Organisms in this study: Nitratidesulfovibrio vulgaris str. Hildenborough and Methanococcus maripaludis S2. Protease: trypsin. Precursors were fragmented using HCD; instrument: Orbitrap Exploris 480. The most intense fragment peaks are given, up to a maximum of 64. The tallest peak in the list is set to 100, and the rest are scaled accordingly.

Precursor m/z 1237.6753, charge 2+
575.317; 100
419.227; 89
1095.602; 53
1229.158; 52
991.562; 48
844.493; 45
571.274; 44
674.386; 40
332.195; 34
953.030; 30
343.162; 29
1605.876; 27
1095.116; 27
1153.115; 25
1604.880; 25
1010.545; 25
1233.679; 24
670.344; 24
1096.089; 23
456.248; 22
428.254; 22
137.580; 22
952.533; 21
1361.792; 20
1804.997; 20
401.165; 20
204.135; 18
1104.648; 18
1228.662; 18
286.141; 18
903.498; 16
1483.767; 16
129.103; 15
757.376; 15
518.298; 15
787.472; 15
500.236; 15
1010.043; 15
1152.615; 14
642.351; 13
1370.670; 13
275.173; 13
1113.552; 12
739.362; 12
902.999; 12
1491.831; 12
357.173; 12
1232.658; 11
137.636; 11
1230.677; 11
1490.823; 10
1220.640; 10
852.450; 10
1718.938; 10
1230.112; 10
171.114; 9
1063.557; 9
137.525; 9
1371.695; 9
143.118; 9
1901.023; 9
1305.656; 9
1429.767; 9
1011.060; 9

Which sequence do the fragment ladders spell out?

The precursor, m/z 1237.6753 with charge state 2+, has neutral mass 2473.336 Da.

y series, C-terminal residue first, counted from water plus a proton (19.018):
y2 204.135: +185.117 = a gap that could be G + K
y3 275.173: +71.038 = A
y4 332.195: +57.022 = G
y5 419.227: +87.032 = S
y6 518.298: +99.071 = V
y7 575.317: +57.019 = G
y8 674.386: +99.069 = V
y9 787.472: +113.086 = L/I
y10 844.493: +57.021 = G
y11 991.562: +147.069 = F
y12 1104.648: +113.086 = L/I
y13 1233.679: +129.031 = E
y14 1361.792: +128.113 = K
y15 1490.823: +129.031 = E
y16 1604.880: +114.057 = N
y18 1804.997: +200.117 = a gap that could be L/I + S, or T + V
Mass difference, last y ion to MH+: 669.35 = an unresolved gap

b series, N-terminal end first, starting from the mass of a proton (1.007):
b2 171.114: +170.107 = a gap that could be A + V, or G + L/I
b3 286.141: +115.027 = D
b4 343.162: +57.021 = G
b5 456.248: +113.086 = L/I
b6 571.274: +115.026 = D
b7 670.344: +99.070 = V
b8 757.376: +87.032 = S
b ion 1113.552: +356.176 = an unresolved gap
b ion 1483.767: +370.215 = an unresolved gap

Given the precursor mass, the b ion at 757.376 and the y ion at 1604.880 break bonds that are 113.09 apart: L/I

What the steps support is (170.107 Da)DGLDVSLNEKELFGLVGVSGA(185.117 Da); they leave the rest open. Mass does not tell L from I, so L stands for either.

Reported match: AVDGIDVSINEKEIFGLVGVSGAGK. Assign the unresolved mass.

170.107: AV, 170.106 by calculation
185.117: GK, 185.116 by calculation
Peptide mass: 2473.306 Da (calculated).

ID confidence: confident
Interpreted peaks: 129.103 [y1-H2O], 143.118 [a2], 171.114 [b2], 204.135 [y2], 275.173 [y3], 286.141 [b3], 332.195 [y4], 343.162 [b4], 419.227 [y5], 428.254 [a5], 456.248 [b5], 518.298 [y6], 571.274 [b6], 575.317 [y7], 642.351 [a7], 670.344 [b7], 674.386 [y8], 739.362 [b8-H2O], 757.376 [b8], 787.472 [y9], 844.493 [y10], 852.450 [b9-H2O], 902.999 [y18(2+)], 903.498 [y18(2+) isotope], 952.533 [y19(2+)], 953.030 [y19(2+) isotope], 991.562 [y11], 1010.043 [y20(2+)], 1010.545 [y20(2+) isotope], 1063.557 [b21-NH3(2+)], 1104.648 [y12], 1113.552 [b11], 1152.615 [y23(2+)], 1153.115 [y23(2+) isotope], 1228.662 [precursor-H2O(2+)], 1229.158 [precursor-NH3(2+)], 1233.679 [y13], 1361.792 [y14], 1483.767 [b14], 1490.823 [y15], 1491.831 [y15 isotope], 1604.880 [y16], 1605.876 [y16 isotope], 1804.997 [y18]